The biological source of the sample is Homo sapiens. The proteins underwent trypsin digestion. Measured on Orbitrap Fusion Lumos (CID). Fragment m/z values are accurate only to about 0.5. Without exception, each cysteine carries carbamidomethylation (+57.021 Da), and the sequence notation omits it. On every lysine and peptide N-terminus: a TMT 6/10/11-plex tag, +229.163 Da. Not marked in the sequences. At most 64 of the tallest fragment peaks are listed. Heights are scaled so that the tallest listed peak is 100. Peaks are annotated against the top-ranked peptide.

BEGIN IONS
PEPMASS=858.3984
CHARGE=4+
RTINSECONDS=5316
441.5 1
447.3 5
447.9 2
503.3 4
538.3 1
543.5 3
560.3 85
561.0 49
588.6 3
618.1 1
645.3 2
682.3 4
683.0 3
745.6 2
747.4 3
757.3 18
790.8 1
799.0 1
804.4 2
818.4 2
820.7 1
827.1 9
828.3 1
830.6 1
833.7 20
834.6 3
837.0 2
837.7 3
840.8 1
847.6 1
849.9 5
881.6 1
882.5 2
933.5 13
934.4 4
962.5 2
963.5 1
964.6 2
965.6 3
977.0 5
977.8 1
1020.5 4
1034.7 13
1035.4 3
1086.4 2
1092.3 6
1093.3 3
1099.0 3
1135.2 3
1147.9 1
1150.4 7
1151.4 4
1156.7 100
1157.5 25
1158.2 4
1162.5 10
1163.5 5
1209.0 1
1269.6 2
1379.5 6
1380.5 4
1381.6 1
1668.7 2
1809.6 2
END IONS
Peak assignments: 447.3: y5 2+, 560.3: y7 2+, 682.3: y9 2+, 804.4: y11 2+, 882.5: y12 2+, 1135.2: y17 2+, 757.3: y17 3+, 833.7: y20 3+, 503.3: b3, 747.4: b5, 933.5: b7, 1162.5: b10, 1034.7: b18 2+, 1099.0: b19 2+, 1156.7: b20 2+, 1269.6: b22 2+, 1086.4: b26 3+, 934.4: b7 isotope, 1163.5: b10 isotope
Interpretation: GTDMLADGGDGGEFDREDEDPEYKPTR
Confidence: 0.99
Monoisotopic mass: 3429.5673 Da
Error: -0.8 ppm
Bonds covered: 11 of 26
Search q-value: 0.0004
Protein match: Chromodomain-helicase-DNA-binding protein 7 (CHD7, Q9P2D1)
Organism: Homo sapiens
Precursor neutral mass: 3429.564 Da
Residues the ladder does not order: G1-D3, M4-L5, A6-D7, G8-D10, G11-D15, E17-D18, P21-E22, Y23-T26